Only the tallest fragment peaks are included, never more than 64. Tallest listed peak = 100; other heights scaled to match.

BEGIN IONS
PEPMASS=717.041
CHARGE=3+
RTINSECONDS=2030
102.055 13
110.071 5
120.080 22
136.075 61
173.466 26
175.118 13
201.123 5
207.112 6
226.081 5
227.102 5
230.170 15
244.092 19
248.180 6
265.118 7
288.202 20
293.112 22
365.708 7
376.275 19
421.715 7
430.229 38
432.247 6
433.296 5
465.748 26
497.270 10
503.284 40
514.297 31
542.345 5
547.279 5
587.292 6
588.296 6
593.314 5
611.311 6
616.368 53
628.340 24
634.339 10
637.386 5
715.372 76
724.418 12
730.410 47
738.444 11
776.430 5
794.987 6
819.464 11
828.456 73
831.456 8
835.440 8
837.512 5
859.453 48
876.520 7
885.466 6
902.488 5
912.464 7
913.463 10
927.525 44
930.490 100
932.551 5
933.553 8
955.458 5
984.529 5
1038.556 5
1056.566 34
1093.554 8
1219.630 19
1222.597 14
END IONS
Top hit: (tmt)-MAAINEAYEVLSNPELR
Match confidence: very strong
Modified residues: a TMT 6/10/11-plex tag on the N-terminus
Molecular formula: C91[13C]4H154N23[15N]O30S
Calculated monoisotopic mass: 2148.1088 Da
Explained intensity: 73%
Source protein: Tetratricopeptide repeat and J domain-containing co-chaperone DNJ1 (CTHT_0048310, G0SAZ2)
Protein positions: 449-465
Taxon: Chaetomium thermophilum
Measured neutral mass: 2148.101 Da
Order taken from the database: M1-A2, P14-E15
Marked peaks:
- 175.118: y1
- 288.202: y2
- 514.297: y4
- 628.340: y5
- 715.372: y6
- 828.456: y7
- 927.525: y8
- 1056.566: y9
- 1219.630: y10
- 432.247: b2
- 503.284: b3
- 616.368: b4
- 730.410: b5
- 859.453: b6
- 930.490: b7
- 1093.554: b8
- 1222.597: b9
- 497.270: y4-NH3
- 611.311: y5-NH3
- 1038.556: y9-H2O
- 913.463: b7-NH3
- 831.456: a6
- 902.488: a7
- 201.123: internal LS
- 226.081: internal NE-H2O
- 227.102: internal PE
- 244.092: internal NE
- 265.118: internal YE-CO
- 293.112: internal YE
- 102.055: immonium E
- 136.075: immonium Y
- 230.170: tag ion

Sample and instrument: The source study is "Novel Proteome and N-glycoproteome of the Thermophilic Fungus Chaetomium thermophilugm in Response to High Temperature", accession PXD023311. The sample was taken from Thermochaetoides thermophila. Experimental condition: strain: CGMCC 3.17990; material: mycelium; medium: CCM medium; time: 3 days growth; temperature: 30, 50 and 55 °C mixed in one TMT set; fraction: 4. enzyme=trypsin. MS/MS on Q Exactive Plus, fragmentation by HCD.